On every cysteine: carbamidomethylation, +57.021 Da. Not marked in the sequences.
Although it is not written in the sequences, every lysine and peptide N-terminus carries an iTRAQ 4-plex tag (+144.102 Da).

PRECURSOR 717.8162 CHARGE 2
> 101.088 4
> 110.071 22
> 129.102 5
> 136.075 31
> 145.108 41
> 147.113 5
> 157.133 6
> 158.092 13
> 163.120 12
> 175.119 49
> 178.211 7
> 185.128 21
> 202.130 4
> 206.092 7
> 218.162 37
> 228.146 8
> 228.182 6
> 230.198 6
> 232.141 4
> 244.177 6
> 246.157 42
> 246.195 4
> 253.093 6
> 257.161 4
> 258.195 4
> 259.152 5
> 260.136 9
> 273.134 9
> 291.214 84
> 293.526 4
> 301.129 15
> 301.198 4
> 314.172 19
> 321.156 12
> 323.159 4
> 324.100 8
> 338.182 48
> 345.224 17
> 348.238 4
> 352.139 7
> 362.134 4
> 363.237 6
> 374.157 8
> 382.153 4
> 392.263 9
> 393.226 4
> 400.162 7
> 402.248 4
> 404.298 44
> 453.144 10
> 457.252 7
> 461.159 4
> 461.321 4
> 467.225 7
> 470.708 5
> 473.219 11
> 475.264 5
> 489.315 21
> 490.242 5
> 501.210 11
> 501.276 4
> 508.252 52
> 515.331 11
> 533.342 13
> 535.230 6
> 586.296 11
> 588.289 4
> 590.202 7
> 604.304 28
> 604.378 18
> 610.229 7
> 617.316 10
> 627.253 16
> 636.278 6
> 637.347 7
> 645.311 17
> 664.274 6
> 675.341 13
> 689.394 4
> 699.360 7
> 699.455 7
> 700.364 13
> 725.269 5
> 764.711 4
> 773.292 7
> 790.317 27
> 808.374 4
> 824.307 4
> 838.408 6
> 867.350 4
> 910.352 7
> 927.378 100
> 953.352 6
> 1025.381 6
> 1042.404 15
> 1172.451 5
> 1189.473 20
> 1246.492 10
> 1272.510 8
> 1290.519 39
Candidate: TFDHYCEYR
Assignment confidence: high
Other possibilities: none
Calculated mass: 1433.6156 Da
Precursor mass error: +1.6 ppm
Intensity explained: 51%
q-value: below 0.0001
Protein match: Cytoplasmic dynein 1 heavy chain 1 (Dync1h1, Q9JHU4)
Protein positions: 2632-2640
Assignments:
927.378: y6
508.252: b3
175.119: y1
338.182: y2
246.157: b1
145.108: intact tag
218.162: a1
136.075: imm(Y)
790.317: y5
110.071: imm(H)
1189.473: y8
645.311: b4
627.253: y4
301.129: internal HY
1042.404: y7
158.092: y1-NH3
321.156: y2-NH3
453.144: internal YCE
617.316: a4
273.134: internal HY-CO
324.100: internal YC
467.225: y3
773.292: y5-NH3
400.162: internal FDH
610.229: y4-NH3
910.352: y6-NH3
590.202: internal HYCE
253.093: internal DH
1025.381: y7-NH3
1172.451: y8-NH3
490.242: b3-H2O
808.374: b5
323.159: b4++
393.226: b2
461.159: internal HYC

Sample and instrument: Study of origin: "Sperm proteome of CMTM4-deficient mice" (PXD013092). Derived from Mus musculus. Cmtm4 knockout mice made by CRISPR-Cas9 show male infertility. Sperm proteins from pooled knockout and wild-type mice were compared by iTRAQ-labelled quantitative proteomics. Proteins were digested with trypsin. Instrument | Q Exactive.